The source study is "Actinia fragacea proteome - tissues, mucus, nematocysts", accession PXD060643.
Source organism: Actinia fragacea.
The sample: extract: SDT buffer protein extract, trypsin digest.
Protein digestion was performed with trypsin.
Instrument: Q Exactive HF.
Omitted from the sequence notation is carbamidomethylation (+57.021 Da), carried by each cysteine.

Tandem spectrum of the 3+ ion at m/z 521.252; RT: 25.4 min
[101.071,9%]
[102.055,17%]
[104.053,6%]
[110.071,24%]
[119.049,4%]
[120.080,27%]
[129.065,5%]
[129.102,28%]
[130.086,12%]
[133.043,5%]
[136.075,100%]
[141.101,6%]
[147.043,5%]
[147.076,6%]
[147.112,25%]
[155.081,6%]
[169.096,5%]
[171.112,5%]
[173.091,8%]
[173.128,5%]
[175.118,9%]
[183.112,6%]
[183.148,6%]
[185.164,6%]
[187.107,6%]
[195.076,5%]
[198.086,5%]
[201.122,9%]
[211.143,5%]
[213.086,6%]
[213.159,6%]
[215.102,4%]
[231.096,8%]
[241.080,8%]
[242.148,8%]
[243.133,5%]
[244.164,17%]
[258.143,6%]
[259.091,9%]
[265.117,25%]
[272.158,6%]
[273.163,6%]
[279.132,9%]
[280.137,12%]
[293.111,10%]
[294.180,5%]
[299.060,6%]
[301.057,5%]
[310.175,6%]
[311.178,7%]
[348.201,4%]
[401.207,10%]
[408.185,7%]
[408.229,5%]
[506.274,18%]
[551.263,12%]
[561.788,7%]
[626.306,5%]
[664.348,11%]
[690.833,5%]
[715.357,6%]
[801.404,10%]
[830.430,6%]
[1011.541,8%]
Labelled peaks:
m/z 102.055: imm(E)
m/z 110.071: imm(H)
m/z 129.102: y1-H2O
m/z 130.086: y1-NH3
m/z 136.075: imm(Y)
m/z 147.112: y1
m/z 173.128: int. IS-CO
m/z 183.112: int. IS-H2O
m/z 183.148: int. PL-CO
m/z 201.122: int. IS
m/z 211.143: int. PL
m/z 213.086: int. TE-H2O
m/z 231.096: int. TE
m/z 241.080: int. EE-H2O
m/z 258.143: y2-H2O
m/z 259.091: int. EE
m/z 265.117: a2
m/z 293.111: b2
m/z 348.201: int. PLH
m/z 401.207: y7 2+
m/z 506.274: y9 2+
m/z 551.263: y5
m/z 561.788: y10-H2O 2+
m/z 626.306: y11-H2O 2+
m/z 664.348: y6
m/z 690.833: y12-H2O 2+
m/z 801.404: y7
m/z 1011.541: y9
Top hit: YEEEPLHISSTEK, 0.99
Monoisotopic mass: 1560.7308 Da
Termini: one end was not made by the enzyme